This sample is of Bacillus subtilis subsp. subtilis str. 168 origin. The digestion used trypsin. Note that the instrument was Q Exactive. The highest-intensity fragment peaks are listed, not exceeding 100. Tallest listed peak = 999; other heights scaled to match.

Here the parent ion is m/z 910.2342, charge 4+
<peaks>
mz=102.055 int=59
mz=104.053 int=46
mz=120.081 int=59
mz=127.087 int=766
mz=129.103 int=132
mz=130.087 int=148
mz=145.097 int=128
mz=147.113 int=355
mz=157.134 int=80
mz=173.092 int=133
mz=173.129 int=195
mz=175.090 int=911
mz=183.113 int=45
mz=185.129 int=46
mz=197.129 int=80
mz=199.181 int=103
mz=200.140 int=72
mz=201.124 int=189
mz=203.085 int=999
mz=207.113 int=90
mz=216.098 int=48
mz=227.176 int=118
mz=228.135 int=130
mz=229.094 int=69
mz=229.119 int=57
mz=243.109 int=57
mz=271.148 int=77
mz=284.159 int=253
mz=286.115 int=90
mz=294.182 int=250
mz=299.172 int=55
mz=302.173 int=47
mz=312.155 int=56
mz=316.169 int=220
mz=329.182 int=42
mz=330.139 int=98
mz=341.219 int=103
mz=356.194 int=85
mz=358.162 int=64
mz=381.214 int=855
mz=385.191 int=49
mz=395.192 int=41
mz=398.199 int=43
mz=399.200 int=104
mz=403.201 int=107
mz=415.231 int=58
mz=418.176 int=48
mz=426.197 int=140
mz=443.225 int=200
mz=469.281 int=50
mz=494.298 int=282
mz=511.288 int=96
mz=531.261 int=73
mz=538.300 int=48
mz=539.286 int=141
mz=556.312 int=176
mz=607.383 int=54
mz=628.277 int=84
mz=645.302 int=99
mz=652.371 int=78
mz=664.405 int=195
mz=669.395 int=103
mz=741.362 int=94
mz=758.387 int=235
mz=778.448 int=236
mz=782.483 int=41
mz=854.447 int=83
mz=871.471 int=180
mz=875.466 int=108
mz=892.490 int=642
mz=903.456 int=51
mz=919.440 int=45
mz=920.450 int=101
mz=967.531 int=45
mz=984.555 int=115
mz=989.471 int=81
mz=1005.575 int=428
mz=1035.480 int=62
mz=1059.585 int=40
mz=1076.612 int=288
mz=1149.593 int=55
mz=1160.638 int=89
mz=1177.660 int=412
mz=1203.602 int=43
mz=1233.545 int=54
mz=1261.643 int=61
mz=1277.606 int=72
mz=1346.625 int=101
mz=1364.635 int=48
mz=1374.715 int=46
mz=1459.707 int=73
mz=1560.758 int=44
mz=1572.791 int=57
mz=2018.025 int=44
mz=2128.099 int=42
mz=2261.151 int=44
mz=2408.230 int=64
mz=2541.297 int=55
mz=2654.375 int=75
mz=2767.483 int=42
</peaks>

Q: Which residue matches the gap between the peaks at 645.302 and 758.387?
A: The peaks are 113.085 apart, matching leucine or isoleucine (L/I) with residue mass 113.084.

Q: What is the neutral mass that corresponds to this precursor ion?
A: The m/z less the proton mass (1.00728), all multiplied by 4, is 3636.908 Da.

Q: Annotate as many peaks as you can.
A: 102.055 = imm(E); 104.053 = imm(M); 120.081 = imm(F); 129.103 = y1-H2O; 130.087 = y1-NH3; 145.097 = internal-TA-CO; 147.113 = y1; 157.134 = internal-AL-CO; 173.092 = internal-TA; 173.129 = internal-LS-CO; 175.090 = a2; 183.113 = internal-LS-H2O; 185.129 = internal-AL; 199.181 = internal-IL-CO; 200.140 = internal-NI-CO; 201.124 = internal-LS; 203.085 = b2; 216.098 = internal-TN; 227.176 = internal-IL; 228.135 = internal-NI; 229.094 = internal-NN; 229.119 = internal-LD; 243.109 = internal-GAN; 284.159 = internal-SIT-H2O; 286.115 = internal-NNG; 294.182 = y2; 299.172 = internal-ANI; 302.173 = internal-SIT; 316.169 = b3; 329.182 = internal-LSGA; 330.139 = internal-SGAN; 341.219 = internal-NIL; 356.194 = internal-GANI; 358.162 = internal-LDE; 381.214 = y3; 385.191 = b4-H2O; 399.200 = internal-LNNG; 403.201 = b4; 494.298 = y4; 531.261 = b6; 607.383 = y5; 628.277 = b7-NH3; 645.302 = b7; 664.405 = y6; 741.362 = b8-NH3; 758.387 = b8; 778.448 = y7; 854.447 = b9-NH3; 871.471 = b9; 875.466 = y8-NH3; 892.490 = y8; 967.531 = b10-NH3; 984.555 = b10; 1005.575 = y9; 1059.585 = y10-NH3; 1076.612 = y10; 1160.638 = y11-NH3; 1177.660 = y11; 2261.151 = b21; 2408.230 = y22-H2O; 2541.297 = y23; 2654.375 = y24

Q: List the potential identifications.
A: AMLSGANILILDEPTNHLDLESITALNNGLISFK - 99%